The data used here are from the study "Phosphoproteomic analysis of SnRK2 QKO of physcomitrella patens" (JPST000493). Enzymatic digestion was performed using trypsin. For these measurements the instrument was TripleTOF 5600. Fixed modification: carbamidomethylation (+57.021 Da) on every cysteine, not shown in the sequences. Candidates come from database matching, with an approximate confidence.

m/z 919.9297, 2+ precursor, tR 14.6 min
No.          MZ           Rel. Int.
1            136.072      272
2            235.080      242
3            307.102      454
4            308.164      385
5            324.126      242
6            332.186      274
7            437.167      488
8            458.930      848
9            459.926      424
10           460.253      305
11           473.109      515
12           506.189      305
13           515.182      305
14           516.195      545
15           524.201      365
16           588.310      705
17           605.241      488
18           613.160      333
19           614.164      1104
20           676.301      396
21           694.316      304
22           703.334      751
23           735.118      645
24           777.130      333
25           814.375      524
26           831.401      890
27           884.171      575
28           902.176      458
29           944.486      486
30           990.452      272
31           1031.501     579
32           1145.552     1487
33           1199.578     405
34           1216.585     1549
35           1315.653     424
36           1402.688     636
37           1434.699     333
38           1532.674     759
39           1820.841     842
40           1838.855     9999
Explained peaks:
- y4, 460.253
- y6, 588.310
- y7, 703.334
- y8, 831.401
- y9, 944.486
- y10, 1031.501
- y11, 1145.552
- y12, 1216.585
- y13, 1315.653
- y14, 1402.688
- b4, 437.167
- b5, 524.201
- b7, 694.316
- y8-NH3, 814.375
- y12-NH3, 1199.578
- b5-H2O, 506.189
- b7-H2O, 676.301
- b10-H2O, 990.452
- parent, 1838.855
Candidate: SGYESVANSIQDGAQQGK (99%)
Mods: none
Molecular formula: C75H119N23O31
Theoretical neutral mass: 1837.8442 Da
Intensity explained: 67%
Residues whose order the peaks leave open: S1-E4, G13-A14, Q15-K18